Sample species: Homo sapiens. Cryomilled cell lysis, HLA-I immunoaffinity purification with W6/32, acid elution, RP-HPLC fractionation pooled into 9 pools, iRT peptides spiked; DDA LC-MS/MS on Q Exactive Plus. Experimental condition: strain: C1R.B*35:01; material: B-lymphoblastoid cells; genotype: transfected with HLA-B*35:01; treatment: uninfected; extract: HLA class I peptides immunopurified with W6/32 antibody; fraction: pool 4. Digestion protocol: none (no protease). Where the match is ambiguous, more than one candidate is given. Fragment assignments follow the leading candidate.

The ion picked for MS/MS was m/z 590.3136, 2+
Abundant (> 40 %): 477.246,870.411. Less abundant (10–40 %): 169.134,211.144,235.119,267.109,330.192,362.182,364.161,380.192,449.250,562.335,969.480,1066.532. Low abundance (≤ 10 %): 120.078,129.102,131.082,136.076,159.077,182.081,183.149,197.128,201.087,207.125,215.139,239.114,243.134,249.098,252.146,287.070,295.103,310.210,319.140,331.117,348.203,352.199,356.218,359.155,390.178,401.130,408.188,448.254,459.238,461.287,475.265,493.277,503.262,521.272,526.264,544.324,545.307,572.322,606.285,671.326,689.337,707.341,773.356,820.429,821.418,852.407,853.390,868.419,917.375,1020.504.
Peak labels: 870.411 (y7), 1066.532 (y9), 969.480 (y8), 211.144 (b2), 449.250 (b8++), 183.149 (a2), 136.076 (immonium Y), 182.081 (y1), 310.210 (b3), 853.390 (y7-NH3), 773.356 (y6), 852.407 (y7-H2O), 689.337 (internal PYRGNT)
Interpretation: IPVPYRGNTY (confidence 0.99)
Share of listed intensity explained: 34%
Backbone bonds with an ion: 6 of 9
Source protein: Tumor susceptibility gene 101 protein (TSG101, Q99816)
Position in protein: 59-68